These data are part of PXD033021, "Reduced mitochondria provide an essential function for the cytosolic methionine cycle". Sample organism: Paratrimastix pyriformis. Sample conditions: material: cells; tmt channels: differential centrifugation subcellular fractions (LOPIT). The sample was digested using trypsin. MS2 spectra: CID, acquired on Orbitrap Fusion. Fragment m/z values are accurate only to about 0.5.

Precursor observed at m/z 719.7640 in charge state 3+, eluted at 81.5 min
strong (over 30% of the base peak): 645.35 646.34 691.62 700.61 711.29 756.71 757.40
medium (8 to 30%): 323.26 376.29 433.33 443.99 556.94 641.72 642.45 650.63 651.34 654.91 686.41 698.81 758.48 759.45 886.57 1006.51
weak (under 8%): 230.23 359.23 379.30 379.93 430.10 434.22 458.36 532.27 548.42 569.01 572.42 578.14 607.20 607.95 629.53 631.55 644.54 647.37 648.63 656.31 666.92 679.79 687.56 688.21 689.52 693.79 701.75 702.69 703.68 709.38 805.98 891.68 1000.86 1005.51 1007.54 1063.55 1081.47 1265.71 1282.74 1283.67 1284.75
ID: (+229.16)-K(+229.16)VAEPETSVIPGDK(+229.16) - 99%
Elemental formula: C88[13C]12H168N19[15N]3O29
Bond coverage: 9 of 13
Fragment annotation: 323.26 y4++; 359.23 y1-NH3; 376.29 y1; 379.30 b3++; 443.99 b4++; 548.42 y3; 556.94 b6++; 641.72 b8-H2O++; 645.35 y4; 646.34 y4 isotope; 651.34 b8++; 686.41 b2; 691.62 b9-H2O++; 700.61 b9++; 756.71 b10++; 758.48 y5; 886.57 b4; 891.68 b13++; 1282.74 b8-H2O